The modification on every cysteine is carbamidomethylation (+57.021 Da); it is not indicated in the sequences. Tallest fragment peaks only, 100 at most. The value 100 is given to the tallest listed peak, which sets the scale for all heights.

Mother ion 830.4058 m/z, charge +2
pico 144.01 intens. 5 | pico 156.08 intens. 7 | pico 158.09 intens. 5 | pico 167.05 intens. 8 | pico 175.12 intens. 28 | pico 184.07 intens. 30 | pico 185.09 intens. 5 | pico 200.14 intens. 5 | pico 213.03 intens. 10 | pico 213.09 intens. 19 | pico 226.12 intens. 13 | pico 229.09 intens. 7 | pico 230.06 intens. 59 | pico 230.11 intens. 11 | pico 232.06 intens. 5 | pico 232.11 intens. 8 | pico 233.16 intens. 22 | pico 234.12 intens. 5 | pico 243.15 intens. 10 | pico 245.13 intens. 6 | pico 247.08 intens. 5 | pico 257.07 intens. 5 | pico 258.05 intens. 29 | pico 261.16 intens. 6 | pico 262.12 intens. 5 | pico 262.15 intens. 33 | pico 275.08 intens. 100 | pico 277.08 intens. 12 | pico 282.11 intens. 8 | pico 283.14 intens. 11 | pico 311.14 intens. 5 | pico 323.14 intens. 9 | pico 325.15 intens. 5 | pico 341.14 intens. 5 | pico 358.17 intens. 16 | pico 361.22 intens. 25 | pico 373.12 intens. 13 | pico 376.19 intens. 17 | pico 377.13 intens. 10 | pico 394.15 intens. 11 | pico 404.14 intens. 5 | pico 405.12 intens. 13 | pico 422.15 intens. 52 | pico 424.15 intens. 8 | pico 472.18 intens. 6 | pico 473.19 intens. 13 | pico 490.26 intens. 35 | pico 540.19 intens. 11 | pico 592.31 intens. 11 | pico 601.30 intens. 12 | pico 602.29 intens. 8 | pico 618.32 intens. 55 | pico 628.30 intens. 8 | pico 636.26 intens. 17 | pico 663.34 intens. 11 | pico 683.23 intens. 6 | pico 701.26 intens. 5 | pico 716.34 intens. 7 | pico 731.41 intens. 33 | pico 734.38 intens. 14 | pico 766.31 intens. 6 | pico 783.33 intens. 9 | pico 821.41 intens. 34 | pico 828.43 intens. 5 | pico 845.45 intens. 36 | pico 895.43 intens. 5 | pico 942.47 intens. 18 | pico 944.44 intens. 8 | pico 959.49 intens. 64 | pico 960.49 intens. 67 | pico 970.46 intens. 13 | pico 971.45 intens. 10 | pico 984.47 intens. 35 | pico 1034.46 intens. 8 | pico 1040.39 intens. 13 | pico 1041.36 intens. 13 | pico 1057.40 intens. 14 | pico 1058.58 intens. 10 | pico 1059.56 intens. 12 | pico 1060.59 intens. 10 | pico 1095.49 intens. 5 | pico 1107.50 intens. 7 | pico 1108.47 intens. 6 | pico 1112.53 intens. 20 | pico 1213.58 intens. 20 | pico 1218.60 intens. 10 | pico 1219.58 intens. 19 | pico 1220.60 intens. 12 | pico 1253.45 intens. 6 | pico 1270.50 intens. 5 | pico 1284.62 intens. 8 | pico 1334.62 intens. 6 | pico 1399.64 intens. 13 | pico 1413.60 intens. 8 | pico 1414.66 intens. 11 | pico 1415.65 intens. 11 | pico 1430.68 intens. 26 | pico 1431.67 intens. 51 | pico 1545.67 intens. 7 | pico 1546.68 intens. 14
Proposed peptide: FLDATQYSAAGSSSVR, probability 0.98
Modifications: none | Formula: C71H110N20O26 | Theoretical neutral mass: 1658.7900 Da | Precursor mass error: +4.2 ppm | Explained intensity: 18% | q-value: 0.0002 | Stretches of unproven order: F1-L2, G11-S13, S14-V15
Peak assignments: 984.47 y10, 821.41 y9, 175.12 y1, 361.22 y3, 233.16 a2, 1213.58 y12, 1112.53 y11, 376.19 b3, 734.38 y8, 1399.64 y14, 592.31 y6, 663.34 y7, 243.15 b2-H2O, 1284.62 y13, 261.16 b2, 158.09 y1-NH3

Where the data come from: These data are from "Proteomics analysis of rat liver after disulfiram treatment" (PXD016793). Source organism: Rattus norvegicus. Experimental condition: strain: Sprague-Dawley; material: liver; treatment: none (standard diet alone); dose: 0 mg/kg body weight; medium: standard diet; time: 12 weeks. The proteins had been digested by trypsin. Fragmentation by HCD; spectra measured on Q Exactive.